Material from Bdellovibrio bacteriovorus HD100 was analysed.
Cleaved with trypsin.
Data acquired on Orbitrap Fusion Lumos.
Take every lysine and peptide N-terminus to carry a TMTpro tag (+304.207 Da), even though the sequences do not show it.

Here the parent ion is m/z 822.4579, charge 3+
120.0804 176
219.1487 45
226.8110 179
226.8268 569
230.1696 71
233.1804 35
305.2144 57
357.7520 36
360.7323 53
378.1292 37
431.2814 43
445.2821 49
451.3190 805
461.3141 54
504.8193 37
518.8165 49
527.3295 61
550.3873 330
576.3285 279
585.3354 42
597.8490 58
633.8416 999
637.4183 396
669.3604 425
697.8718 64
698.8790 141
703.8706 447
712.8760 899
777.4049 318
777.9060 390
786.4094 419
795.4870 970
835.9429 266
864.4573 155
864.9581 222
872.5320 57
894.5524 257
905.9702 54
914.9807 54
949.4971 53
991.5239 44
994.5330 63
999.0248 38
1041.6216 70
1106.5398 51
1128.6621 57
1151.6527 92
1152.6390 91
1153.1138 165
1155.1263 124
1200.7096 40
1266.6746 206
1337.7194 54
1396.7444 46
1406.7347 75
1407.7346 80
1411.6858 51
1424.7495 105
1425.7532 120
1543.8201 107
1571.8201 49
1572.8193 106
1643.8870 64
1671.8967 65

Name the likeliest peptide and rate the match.
RLPAFFDDASFVGTSVK [almost certain, 99%]

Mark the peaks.
imm F: 120.0804
intact tag: 305.2144
y4-H2O++: 360.7323
internal-FDD: 378.1292
b5++: 445.2821
y1: 451.3190
b1: 461.3141
b6++: 518.8165
y2: 550.3873
b7++: 576.3285
b8++: 633.8416
y3: 637.4183
b9++: 669.3604
b10-H2O++: 703.8706
b10++: 712.8760
b11-H2O++: 777.4049
b11-NH3++: 777.9060
b11++: 786.4094
y5: 795.4870
b12++: 835.9429
b13++: 864.4573
b13++ isotope: 864.9581
b5-NH3: 872.5320
y6: 894.5524
b14-H2O++: 905.9702
b14++: 914.9807
b15-H2O++: 949.4971
b16-H2O++: 999.0248
y7: 1041.6216
y8: 1128.6621
b7: 1151.6527
b8: 1266.6746
b9: 1337.7194
a10: 1396.7444
b10-H2O: 1406.7347
b10-H2O isotope: 1407.7346
b10: 1424.7495
b10 isotope: 1425.7532
a11: 1543.8201
b11: 1571.8201

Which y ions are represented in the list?
y1, y2, y3, y5, y6, y7 and y8.